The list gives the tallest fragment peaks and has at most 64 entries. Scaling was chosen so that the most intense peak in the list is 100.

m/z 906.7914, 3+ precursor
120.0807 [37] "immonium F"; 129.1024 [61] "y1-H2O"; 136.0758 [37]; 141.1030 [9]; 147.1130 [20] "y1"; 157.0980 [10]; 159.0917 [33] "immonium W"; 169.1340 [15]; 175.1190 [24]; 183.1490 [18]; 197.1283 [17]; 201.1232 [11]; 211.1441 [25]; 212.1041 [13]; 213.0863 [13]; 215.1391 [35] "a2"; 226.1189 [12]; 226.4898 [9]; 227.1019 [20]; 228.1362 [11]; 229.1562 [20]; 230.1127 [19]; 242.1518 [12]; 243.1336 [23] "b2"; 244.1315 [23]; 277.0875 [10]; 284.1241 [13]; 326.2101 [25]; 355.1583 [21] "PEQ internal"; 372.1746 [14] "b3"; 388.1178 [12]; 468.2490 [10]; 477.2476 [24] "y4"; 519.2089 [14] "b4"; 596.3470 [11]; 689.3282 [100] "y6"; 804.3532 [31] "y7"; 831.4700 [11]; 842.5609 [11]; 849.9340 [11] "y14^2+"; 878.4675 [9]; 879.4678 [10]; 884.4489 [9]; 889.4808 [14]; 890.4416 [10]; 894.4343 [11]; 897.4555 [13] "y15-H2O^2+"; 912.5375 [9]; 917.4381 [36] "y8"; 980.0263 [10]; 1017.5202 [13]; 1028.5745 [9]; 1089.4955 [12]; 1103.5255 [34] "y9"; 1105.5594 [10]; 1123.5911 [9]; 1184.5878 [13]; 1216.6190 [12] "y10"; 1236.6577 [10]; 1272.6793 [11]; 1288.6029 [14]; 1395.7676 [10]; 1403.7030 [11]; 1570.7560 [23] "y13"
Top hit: IEEM[Oxidation]LQFLKPEQLWIDPDC[Carbamidomethyl]GLK 0.99
Modifications: oxidation on M4 and carbamidomethylation on C19 | Theoretical neutral mass: 2717.3445 Da | Mass error: +2.9 ppm | Bond coverage: 12 of 21 | Precursor neutral mass: 2717.352 Da

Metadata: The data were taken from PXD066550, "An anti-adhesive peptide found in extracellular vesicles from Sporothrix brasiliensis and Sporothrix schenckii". This one is from Sporothrix sp. The peptides come from proteins digested with trypsin. MS/MS on Orbitrap Exploris 480, fragmentation by HCD.